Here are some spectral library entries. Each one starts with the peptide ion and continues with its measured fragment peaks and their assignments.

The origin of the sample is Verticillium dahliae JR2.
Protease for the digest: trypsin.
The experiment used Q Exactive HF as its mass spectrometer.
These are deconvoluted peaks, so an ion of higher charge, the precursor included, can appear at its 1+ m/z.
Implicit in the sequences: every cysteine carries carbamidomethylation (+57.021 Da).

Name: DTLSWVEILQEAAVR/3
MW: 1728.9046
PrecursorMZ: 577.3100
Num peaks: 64
120.08 14
126.06 10
129.10 5
130.07 11
132.08 5
133.09 14
136.08 5
144.07 24
158.09 10 y1-NH3
159.09 39 W immonium
170.09 4
175.12 50 y1
187.09 5
189.09 38 a2
199.07 18 b2-H2O
199.18 5
201.12 13 internal-LS
215.14 13 internal-TL
217.08 31 b2
221.08 12
222.39 13
225.12 4
229.12 22 internal-VE
239.09 5
241.13 4
242.15 16 internal-LQ
246.12 15 internal-SW-CO
258.16 18
274.12 34 internal-SW
274.19 15 y2
284.16 5
285.01 4
299.06 9
312.12 4
312.16 27 b3-H2O
329.14 4 internal-QEA
342.20 5 internal-VEI
345.23 21 y3
355.07 41
369.19 5
373.19 4 internal-SWV
383.16 5
399.19 15 b4-H2O
415.20 9 internal-WVE
416.26 79 y4
417.20 8
484.22 5
502.23 5
545.30 82 y5
585.27 12 b5-H2O
597.29 4
603.28 4 b5
615.31 6
655.35 5 y6-H2O
656.33 27 y6-NH3
673.36 100 y6
684.33 5 b6-H2O
702.34 4 b6
786.45 64 y7
813.38 6 b7-H2O
899.53 19 y8
1028.57 23 y9
1029.56 14
1127.64 21 y10
Confidence in the match: confident

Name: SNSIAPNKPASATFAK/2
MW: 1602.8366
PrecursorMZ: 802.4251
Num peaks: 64
120.08 12 F immonium
129.10 22 y1-H2O
130.09 8 y1-NH3
147.11 15 y1
158.96 2
169.10 2 internal-AP
173.13 9
185.06 3 b2-NH3
185.13 2 internal-IA
200.14 2 y2-H2O
201.12 7 y2-NH3
202.08 44 b2
212.10 16 internal-PN
218.15 21 y2
226.12 5
243.15 5 internal-NK
255.11 2
261.12 3 a3
271.10 57 b3-H2O
272.16 3 internal-SIA
289.11 64 b3
315.13 2
315.17 2 internal-NSI
323.17 7
339.17 3
340.20 30 internal-PNK
342.14 9
356.19 11
357.18 8
360.15 7
365.22 13 y3
374.20 8 a4
384.19 35 b4-H2O
402.20 11 b4
410.20 7
411.24 7 internal-APNK
427.23 2
428.22 8 internal-PASAT
438.20 5
445.24 4 a5
455.22 11 b5-H2O
456.21 5 b5-NH3
466.27 7 y4
473.24 7 b5
508.29 2 internal-PNKPA
624.34 3 y6
666.35 6
695.38 2 y7
737.39 2
749.39 2
767.40 8
774.42 5 y8-H2O
792.43 72 y8
838.45 2
914.47 7
915.49 2
920.52 8 y9
985.50 15
1003.51 2
1034.56 7 y10
1056.55 2
1113.60 5 y11-H2O
1131.62 100 y11
1202.65 48 y12
Confidence in the match: confident